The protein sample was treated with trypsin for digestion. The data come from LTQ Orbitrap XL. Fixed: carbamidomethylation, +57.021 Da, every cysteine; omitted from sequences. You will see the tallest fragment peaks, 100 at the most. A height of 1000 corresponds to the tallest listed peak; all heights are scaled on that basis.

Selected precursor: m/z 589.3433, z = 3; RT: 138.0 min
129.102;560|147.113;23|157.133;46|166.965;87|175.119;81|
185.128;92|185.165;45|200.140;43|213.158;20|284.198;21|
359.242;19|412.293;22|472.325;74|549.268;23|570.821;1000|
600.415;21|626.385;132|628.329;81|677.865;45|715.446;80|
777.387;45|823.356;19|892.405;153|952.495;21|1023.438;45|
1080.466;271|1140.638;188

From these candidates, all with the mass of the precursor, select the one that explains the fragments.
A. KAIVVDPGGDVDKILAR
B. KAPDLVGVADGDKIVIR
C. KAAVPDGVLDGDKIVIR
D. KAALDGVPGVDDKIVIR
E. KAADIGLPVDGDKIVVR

The answer is A, KAIVVDPGGDVDKILAR. Ion types: b and y; matched: 13 for A, 2 for B, 2 for C, 2 for D and 2 for E.

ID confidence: 99%
Fragment assignments: 157.133 = int(AI-CO), 175.119 = y1, 185.128 = int(AI), 185.165 = int(IV-CO), 200.140 = b2, 213.158 = int(IV), 284.198 = int(AIV), 359.242 = y3, 412.293 = b4, 472.325 = y4, 570.821 = y11++, 600.415 = y5, 626.385 = b6, 628.329 = y12++, 677.865 = y13++, 715.446 = y6, 952.495 = b10, 1140.638 = y11